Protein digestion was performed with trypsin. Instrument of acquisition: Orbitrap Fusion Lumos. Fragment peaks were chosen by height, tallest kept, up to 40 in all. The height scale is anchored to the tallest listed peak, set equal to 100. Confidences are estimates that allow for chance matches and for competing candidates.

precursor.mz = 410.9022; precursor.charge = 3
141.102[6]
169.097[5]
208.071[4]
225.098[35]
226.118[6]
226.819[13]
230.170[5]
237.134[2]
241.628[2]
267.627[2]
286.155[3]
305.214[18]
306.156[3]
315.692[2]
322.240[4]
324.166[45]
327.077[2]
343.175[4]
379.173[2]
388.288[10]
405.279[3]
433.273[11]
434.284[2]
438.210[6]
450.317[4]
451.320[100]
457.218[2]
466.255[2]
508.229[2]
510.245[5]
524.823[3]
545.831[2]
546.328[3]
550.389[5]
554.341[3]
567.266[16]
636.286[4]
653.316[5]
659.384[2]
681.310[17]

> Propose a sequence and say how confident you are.
- SHVWGNVK(+304.21), very high, 99%

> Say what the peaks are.
451.320 -> y1 +K(+304.21), 550.389 -> y2 +V, 225.098 -> b2 +SH, 324.166 -> b3 +V, 510.245 -> b4 +W, 567.266 -> b5 +G, 681.310 -> b6 +N, 306.156 -> b3-H2O, 653.316 -> a6, 237.134 -> int(HV), 286.155 -> int(VW), 343.175 -> int(VWG), 457.218 -> int(VWGN), 305.214 -> whole tag